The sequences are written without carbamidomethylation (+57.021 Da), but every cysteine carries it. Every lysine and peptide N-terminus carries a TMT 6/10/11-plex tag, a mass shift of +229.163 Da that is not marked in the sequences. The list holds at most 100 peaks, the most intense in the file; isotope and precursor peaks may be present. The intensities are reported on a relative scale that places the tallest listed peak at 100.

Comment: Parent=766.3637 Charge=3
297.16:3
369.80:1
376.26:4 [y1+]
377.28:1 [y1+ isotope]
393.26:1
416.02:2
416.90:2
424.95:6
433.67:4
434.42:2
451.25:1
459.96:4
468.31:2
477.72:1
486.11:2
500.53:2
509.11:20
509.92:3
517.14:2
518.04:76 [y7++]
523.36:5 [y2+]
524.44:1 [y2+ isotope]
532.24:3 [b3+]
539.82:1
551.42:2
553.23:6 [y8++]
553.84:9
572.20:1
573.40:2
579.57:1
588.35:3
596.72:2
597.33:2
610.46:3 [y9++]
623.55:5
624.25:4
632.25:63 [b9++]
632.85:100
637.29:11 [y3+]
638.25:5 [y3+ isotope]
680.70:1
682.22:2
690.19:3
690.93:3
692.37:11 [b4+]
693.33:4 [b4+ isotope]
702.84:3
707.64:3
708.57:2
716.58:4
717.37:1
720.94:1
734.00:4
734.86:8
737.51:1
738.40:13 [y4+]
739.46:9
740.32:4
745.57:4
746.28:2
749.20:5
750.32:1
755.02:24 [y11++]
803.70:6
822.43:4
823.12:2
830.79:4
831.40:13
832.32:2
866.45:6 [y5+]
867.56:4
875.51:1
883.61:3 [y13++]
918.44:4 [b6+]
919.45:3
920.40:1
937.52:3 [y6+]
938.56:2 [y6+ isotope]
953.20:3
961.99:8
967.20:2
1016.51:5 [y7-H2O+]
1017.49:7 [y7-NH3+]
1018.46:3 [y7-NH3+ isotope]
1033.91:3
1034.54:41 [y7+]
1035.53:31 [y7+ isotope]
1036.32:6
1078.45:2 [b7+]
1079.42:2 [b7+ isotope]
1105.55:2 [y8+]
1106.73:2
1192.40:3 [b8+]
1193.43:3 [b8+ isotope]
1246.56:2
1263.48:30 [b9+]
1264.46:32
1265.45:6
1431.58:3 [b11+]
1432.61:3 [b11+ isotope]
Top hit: STNCPECNAPAQTNM(+15.99)K
Assignment confidence: 0.99
Modifications: oxidation on M15
Elemental formula: C86[13C]8H155N25[15N]2O33S3
Precursor mass error: +1.8 ppm
Protein match: Zinc finger protein ZPR1 (ZPR1, O75312)
Location: 256-271

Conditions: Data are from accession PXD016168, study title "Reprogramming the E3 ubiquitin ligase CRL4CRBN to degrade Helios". Material from Homo sapiens was analysed. Conditions of this sample: run type: fraction series; strain: Jurkat; material: cells; health: T-cell acute lymphoblastic leukemia cell line; time: 4 hours; tmt channels: vehicle (DMSO) x3, ALV1 1 µM, ALV2 1 µM; fraction: 7. The digestion used trypsin. Spectra were acquired by CID fragmentation; the instrument was Orbitrap Fusion Lumos. Fragments were measured at unit resolution, so match them within 0.5 m/z.